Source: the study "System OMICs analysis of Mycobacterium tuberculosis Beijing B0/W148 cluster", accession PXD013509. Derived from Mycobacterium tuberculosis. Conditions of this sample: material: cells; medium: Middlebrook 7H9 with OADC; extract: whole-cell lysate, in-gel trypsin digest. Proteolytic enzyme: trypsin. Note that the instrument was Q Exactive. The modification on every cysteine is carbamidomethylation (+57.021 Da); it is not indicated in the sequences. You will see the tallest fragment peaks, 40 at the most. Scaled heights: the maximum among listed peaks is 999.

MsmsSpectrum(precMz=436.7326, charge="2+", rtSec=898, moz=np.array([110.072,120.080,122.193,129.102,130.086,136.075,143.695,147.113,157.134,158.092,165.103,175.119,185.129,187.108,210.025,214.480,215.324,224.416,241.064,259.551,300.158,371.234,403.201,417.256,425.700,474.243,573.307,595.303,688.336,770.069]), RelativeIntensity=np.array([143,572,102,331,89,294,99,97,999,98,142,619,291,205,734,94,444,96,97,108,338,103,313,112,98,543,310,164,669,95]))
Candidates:
#1 ALDVAGNGR (prob. 99%)
Modifications: none; Elemental formula: C35H61N13O13; Mass error: -0.6 ppm; Matched intensity: 50%; Bond coverage: 5 of 8; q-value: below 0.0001; Organism: Mycobacterium tuberculosis; Residues the ladder does not order: A1-L2, G6-G8
Peaks accounted for:
157.134: a2
158.092: y1-NH3
175.119: y1
185.129: b2
300.158: b3
403.201: y4
474.243: y5
573.307: y6
688.336: y7